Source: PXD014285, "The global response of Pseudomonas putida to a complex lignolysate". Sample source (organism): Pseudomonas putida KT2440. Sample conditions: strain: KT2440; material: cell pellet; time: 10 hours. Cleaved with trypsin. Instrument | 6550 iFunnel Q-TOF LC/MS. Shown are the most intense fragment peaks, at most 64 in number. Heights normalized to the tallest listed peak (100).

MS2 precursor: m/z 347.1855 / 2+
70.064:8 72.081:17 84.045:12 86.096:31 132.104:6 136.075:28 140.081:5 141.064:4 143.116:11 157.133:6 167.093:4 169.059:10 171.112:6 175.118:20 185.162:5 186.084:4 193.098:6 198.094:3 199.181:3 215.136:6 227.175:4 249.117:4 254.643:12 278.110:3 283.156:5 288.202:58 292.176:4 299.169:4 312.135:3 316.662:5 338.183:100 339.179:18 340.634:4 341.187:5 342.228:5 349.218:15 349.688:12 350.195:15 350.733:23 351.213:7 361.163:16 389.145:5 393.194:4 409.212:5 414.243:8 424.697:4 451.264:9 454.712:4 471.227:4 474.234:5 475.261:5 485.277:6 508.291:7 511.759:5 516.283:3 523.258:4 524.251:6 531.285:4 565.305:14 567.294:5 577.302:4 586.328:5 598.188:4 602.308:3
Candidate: LGAGGYR
Assignment confidence: 90%
PTMs: none
Chemical formula: C30H48N10O9
Monoisotopic mass: 692.3606 Da
Mass error: -5.9 ppm
Share of listed intensity explained: 32%
Bond coverage: 4 of 6
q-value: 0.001
Protein: Creatinase (PPTS312_25030, A0A7U6M270)
Observed mass: 692.356 Da
Order taken from the database: L1-G2, A3-G4
Annotation: 86.096 is imm. L/I, 136.075 is imm. Y, 143.116 is a2, 171.112 is b2, 175.118 is y1, 278.110 is GGY internal, 299.169 is b4, 338.183 is y2, 523.258 is y5